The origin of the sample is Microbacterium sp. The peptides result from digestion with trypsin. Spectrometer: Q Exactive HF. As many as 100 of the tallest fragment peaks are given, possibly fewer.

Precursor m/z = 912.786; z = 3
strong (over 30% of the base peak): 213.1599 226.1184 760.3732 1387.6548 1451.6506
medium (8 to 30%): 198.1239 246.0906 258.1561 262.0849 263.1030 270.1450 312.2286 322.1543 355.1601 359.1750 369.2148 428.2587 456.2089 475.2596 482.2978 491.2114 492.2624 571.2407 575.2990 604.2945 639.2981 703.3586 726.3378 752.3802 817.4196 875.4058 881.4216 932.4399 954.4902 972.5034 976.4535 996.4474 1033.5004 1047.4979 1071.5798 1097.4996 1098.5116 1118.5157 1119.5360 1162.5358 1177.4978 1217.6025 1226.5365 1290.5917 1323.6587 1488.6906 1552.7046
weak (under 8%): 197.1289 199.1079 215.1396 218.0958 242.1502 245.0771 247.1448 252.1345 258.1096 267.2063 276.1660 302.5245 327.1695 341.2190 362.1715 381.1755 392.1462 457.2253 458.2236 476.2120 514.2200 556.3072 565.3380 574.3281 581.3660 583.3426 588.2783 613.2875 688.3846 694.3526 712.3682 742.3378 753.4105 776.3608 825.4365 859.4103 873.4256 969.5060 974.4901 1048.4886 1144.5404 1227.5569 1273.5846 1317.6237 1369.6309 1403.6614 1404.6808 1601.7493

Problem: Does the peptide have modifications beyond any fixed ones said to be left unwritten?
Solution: Yes, this peptide carries oxidation on M20 and oxidation on M23.

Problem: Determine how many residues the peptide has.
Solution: 24 amino acid residues.

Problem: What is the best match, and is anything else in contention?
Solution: VLVFDEPTAVLTPQETDELM(ox)GIM(ox)R
P(correct): 0.99

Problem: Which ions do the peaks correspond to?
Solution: b2 (213.1599); int PTA-H2O (252.1345); y2-CH4SO (258.1561); int PTA (270.1450); b3 (312.2286); y2 (322.1543); int TPQ (327.1695); int PQE (355.1601); int VFD (362.1715); int PTAV (369.2148); int FDE (392.1462); y4-CH4SO (428.2587); int TPQE (456.2089); int PTAVL (482.2978); int VFDE (491.2114); y4 (492.2624); b5-H2O (556.3072); int PQETD (571.2407); b5 (574.3281); y5-CH4SO (575.2990); int PTAVLT (583.3426); y5 (639.2981); y6-CH4SO (688.3846); b6 (703.3586); y12++ (726.3378); y6 (752.3802); y7-CH4SO (817.4196); y7 (881.4216); b9-H2O (954.4902); b9 (972.5034); y8 (996.4474); y9-CH4SO (1033.5004); b10 (1071.5798); y9 (1097.4996); y9 isotope (1098.5116); y10-CH4SO (1162.5358); y10 (1226.5365); y12-CH4SO (1387.6548); y12 (1451.6506); y13 (1552.7046)
Another precursor seems to contribute: NMITGAAQM(ox)DGAILVVAATDGPM(ox)AQTR (3+, m/z 912.44): b2 (246.0906); y2 (276.1660); b3 (359.1750); y4 (475.2596); b6 (588.2783); b12 (1177.4978); b13 (1290.5917); b14 (1403.6614)